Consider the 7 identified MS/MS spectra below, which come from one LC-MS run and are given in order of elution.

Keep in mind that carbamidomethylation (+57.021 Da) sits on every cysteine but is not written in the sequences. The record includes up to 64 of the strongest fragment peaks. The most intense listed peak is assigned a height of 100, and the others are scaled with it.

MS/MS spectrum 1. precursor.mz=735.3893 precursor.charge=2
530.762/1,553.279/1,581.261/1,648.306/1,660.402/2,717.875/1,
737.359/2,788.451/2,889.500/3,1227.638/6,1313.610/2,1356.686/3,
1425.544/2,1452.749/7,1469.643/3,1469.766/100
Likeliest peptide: IESNHTQTVLATR
Reliability: 0.90
Modified residues: none | Chemical formula: C61H104N20O22 | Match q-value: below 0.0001
Peaks accounted for:
553.279  b10-H2O++
581.261  b5+
660.402  y6+
788.451  y7+
889.500  y8+
1227.638  y11+
1356.686  y12+
1469.766  precursor+

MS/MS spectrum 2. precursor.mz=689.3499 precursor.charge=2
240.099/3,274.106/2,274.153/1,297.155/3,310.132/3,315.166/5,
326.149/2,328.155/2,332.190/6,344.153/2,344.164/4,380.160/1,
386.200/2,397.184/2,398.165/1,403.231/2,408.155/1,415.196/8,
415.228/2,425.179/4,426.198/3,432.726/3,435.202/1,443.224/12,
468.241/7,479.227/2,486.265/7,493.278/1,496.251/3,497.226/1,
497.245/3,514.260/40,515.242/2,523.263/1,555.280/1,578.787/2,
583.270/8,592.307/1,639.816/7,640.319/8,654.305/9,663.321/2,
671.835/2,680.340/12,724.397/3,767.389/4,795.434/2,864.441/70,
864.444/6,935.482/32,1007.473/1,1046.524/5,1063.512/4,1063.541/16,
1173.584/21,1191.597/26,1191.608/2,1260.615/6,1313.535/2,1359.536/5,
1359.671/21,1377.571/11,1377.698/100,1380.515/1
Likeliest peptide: VSQQAPLADGTYK
Reliability: 0.99
Modified residues: none | Chemical formula: C60H96N16O21 | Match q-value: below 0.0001
Peaks accounted for:
297.155  b3-H2O+
315.166  b3+
344.153  internal SQQ
415.196  internal SQQA
415.228  a4+
426.198  b4-NH3+
432.726  y8++
443.224  b4+
468.241  y4+
486.265  a5+
496.251  b5-H2O+
514.260  b5+
523.263  y10-H2O++
555.280  internal PLADGT
583.270  y5+
639.816  y12++
640.319  y12++ iso1
654.305  y6+
724.397  b7+
767.389  y7+
795.434  b8+
864.444  y8+
935.482  y9+
1063.541  y10+
1173.584  y11-H2O+
1191.597  y11+
1260.615  y12-H2O+
1377.698  precursor+

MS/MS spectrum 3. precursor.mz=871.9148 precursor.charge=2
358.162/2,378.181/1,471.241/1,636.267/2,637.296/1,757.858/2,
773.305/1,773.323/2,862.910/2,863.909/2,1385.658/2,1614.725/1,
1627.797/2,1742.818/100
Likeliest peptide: DLELEKELHEEACK
Reliability: 0.90
Modified residues: only the fixed ones | Chemical formula: C73H119N19O28S | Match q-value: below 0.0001
Peaks accounted for:
358.162  b3+
378.181  y3+
471.241  b4+
636.267  y5+
757.858  y12++
773.323  y6+
862.910  precursor-H2O++
1385.658  y11+
1627.797  y13+
1742.818  precursor+

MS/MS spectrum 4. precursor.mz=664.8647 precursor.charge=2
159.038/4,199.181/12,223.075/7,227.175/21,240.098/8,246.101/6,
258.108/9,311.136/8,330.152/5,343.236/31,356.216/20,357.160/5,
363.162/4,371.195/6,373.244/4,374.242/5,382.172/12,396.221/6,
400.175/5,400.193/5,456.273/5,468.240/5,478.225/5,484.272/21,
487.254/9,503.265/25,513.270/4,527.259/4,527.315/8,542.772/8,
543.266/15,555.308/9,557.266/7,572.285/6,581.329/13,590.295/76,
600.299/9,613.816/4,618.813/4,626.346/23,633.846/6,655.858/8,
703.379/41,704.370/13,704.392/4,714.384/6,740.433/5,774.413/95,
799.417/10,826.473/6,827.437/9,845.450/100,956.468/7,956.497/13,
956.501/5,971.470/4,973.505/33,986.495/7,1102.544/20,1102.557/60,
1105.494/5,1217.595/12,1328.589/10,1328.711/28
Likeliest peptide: LLEQAALSCPVK
Reliability: 0.99
Modified residues: only the fixed ones | Chemical formula: C58H101N15O18S | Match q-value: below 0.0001
Peaks accounted for:
199.181  a2+
227.175  b2+
240.098  internal EQ-H2O
258.108  internal EQ
343.236  y3+
356.216  b3+
357.160  internal CPV
484.272  b4+
487.254  y9++
503.265  y4+
527.315  a5+
542.772  y10-H2O++
543.266  y10-NH3++
555.308  b5+
572.285  y5-H2O+
590.295  y5+
626.346  b6+
655.858  precursor-H2O++
703.379  y6+
774.413  y7+
826.473  b8+
827.437  y8-H2O+
845.450  y8+
956.497  y9-NH3+
973.505  y9+
986.495  b9+
1102.557  y10+
1328.711  precursor+

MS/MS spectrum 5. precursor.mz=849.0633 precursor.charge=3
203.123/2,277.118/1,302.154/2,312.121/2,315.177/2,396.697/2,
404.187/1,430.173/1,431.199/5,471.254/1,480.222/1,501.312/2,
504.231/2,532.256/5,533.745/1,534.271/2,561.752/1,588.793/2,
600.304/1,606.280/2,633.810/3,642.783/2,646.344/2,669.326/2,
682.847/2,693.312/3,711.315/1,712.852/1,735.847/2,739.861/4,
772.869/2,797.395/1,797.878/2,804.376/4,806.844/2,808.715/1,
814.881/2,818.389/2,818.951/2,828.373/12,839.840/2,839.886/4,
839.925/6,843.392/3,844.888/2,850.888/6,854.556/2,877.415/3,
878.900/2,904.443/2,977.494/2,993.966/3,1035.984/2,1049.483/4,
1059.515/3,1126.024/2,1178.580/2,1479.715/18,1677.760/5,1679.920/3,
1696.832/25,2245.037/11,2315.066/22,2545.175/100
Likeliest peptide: MVAEQGLEHLVESDSAGM(+15.99)IGYHR
Reliability: 0.90
Modified residues: oxidation on M18 | Chemical formula: C107H169N31O37S2 | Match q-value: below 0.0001
Peaks accounted for:
203.123  a2+
302.154  b3+
396.697  y6++
431.199  b4+
504.231  y9++
532.256  y4+
561.752  y10++
804.376  b15-H2O++
839.886  b16-H2O++
843.392  precursor-NH3+++
877.415  b17++
993.966  y18++
1035.984  b20++
1049.483  y19-NH3++
2315.066  y21+
2545.175  precursor+

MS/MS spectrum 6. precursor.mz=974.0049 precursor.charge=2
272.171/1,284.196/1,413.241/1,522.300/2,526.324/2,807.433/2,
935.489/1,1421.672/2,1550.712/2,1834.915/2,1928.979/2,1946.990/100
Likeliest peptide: LGLIEYGEHQGEVYIAR
Reliability: 0.90
Modified residues: none | Chemical formula: C88H135N23O27 | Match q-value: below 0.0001
Peaks accounted for:
284.196  b3+
522.300  y4+
526.324  b5+
807.433  y7+
935.489  y8+
1421.672  y12+
1550.712  y13+
1946.990  precursor+

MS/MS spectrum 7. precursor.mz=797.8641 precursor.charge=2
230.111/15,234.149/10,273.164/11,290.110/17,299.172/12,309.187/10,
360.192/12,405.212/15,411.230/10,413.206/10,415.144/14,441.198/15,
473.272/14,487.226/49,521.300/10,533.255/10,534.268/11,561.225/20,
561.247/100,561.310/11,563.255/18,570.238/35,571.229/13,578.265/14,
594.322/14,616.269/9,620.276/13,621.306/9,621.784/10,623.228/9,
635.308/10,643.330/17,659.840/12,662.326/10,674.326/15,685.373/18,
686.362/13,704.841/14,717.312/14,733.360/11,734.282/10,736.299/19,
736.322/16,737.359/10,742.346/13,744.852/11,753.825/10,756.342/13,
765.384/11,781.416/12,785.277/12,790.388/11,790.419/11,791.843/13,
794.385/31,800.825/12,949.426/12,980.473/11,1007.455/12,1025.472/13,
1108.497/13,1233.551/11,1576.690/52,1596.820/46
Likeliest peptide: GGALGMTM(+15.99)WLPSDDK
Reliability: 0.90
Modified residues: oxidation on M8 | Chemical formula: C68H107N17O23S2 | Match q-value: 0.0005
Peaks accounted for:
299.172  b4+
413.206  internal LPSD
415.144  internal PSDD
487.226  b6+
561.247  y5+
620.276  y10++
674.326  y6+
717.312  b8-H2O+
1007.455  y8+
1108.497  y9+

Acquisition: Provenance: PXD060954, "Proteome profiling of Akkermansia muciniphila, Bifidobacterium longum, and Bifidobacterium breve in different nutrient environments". Species: Akkermansia muciniphila ATCC BAA-835. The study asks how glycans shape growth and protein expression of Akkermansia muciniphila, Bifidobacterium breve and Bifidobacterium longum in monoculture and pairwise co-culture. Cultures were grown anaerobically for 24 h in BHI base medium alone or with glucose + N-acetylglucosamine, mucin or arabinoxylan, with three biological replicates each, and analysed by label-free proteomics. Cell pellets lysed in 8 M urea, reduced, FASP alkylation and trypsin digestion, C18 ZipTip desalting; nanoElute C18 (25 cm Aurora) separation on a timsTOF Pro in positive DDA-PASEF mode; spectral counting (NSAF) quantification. Recorded for this sample: strain: ATCC BAA-835; treatment: monoculture; medium: BHI base medium; material: cell pellet; time: 24 h. For digestion, trypsin was used. Acquisition was done on timsTOF Pro.